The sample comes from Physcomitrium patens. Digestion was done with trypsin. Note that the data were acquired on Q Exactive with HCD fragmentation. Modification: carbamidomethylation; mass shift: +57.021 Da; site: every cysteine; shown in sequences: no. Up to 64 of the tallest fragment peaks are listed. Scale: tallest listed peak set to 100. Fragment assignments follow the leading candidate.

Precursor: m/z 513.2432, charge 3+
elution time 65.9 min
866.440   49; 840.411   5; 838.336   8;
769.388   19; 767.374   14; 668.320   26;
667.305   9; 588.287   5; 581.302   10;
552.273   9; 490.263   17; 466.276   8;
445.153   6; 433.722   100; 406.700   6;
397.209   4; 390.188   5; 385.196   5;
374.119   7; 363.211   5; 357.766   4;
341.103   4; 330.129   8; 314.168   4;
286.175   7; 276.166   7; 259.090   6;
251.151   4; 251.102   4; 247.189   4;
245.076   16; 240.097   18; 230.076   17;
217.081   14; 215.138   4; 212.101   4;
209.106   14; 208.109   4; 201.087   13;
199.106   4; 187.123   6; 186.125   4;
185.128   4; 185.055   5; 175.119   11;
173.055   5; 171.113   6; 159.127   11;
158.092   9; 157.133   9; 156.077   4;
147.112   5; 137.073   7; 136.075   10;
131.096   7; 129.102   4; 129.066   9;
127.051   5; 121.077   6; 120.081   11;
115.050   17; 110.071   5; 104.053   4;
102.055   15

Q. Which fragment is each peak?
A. 175.119 is y1 +R, 466.276 is y3 +YK, 581.302 is y4 +D, 769.388 is y6 +TS, 385.196 is y6²⁺, 866.440 is y7 +P, 433.722 is y7²⁺, 490.263 is y8²⁺ +L, 115.050 is b2 +GG, 230.076 is b3 +D, 158.092 is y1-NH3, 157.133 is internal AL-CO, 171.113 is internal PT-CO, 173.055 is internal GD, 185.128 is internal AL, 199.106 is internal PT, 201.087 is internal EA, 217.081 is internal DE-CO, 245.076 is internal DE, 259.090 is internal EE, 314.168 is internal EAL, 330.129 is internal EEA, 374.119 is internal DEE, 445.153 is internal DEEA, 102.055 is immonium E, 136.075 is immonium Y

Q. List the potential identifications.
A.
#1 GGDEEALPTSDYKR [99%]

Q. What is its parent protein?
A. Maltose excess protein 1-like, chloroplastic (LOC112283555, A0A2K1KG93), residues 97 to 110.

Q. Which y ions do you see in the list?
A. y1, y3, y4, y6, y7 and y8.

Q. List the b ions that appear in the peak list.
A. b2 and b3.